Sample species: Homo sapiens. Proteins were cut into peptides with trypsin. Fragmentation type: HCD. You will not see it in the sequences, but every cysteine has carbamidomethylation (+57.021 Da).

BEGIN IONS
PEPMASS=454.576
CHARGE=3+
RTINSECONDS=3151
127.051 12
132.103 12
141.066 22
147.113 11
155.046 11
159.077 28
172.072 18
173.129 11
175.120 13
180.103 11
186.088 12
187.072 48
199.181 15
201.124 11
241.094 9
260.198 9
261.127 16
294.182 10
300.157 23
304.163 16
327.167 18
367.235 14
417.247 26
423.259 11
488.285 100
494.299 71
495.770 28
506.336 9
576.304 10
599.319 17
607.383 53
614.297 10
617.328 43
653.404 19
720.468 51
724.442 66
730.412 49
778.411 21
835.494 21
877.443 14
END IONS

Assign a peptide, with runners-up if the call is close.
GNSIIM(ox)LEALER
ID confidence: 0.99
Runners-up: none

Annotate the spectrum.
155.046 [b2-NH3], 172.072 [b2], 175.120 [y1], 241.094 [b3-H2O], 304.163 [y2], 417.247 [y3], 488.285 [y4], 495.770 [y8^2+], 599.319 [y5-H2O], 614.297 [b6-H2O], 617.328 [y5], 730.412 [y6], 877.443 [y7]

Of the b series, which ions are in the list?
b2.

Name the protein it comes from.
Putative small nuclear ribonucleoprotein G-like protein 15 (SNRPGP15, A8MWD9), residues 64 to 75 (shared; other genes: 1).

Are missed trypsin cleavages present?
Zero.